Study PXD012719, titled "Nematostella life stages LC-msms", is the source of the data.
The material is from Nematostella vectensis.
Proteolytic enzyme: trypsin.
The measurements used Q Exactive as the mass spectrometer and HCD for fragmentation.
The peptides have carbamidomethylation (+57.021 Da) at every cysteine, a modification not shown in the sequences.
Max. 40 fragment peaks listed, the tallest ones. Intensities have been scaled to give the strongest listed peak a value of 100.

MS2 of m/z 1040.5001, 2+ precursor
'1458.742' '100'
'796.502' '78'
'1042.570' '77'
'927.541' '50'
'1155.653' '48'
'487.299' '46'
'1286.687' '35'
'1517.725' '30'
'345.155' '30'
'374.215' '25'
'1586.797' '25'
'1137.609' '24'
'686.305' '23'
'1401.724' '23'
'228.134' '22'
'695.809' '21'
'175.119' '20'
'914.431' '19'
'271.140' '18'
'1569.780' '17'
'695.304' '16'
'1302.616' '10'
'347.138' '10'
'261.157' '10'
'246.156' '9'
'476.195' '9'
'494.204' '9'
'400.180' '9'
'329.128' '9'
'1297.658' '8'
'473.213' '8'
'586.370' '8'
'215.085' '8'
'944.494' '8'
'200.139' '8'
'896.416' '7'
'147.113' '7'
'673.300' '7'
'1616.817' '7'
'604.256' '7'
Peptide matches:
- GAMSFQGDMIDMPLVLQAR, 0.99
Mods: none
Molecular formula: C89H146N24O27S3
Calculated monoisotopic mass: 2078.9951 Da
Intensity explained: 67%
Source protein: Citramalyl-CoA lyase, mitochondrial (NEMVEDRAFT_v1g179528, A7RLV7)
Location: 256-274
Species: Nematostella vectensis
Neutral mass: 2078.986 Da
Assignments:
175.119: y1
246.156: y2
329.128: b4-H2O
347.138: b4
374.215: y3
476.195: b5-H2O
487.299: y4
494.204: b5
586.370: y5
604.256: b6-H2O
796.502: y7
927.541: y8
1042.570: y9
1155.653: y10
1286.687: y11
1401.724: y12
1458.742: y13
1569.780: y14-NH3
1586.797: y14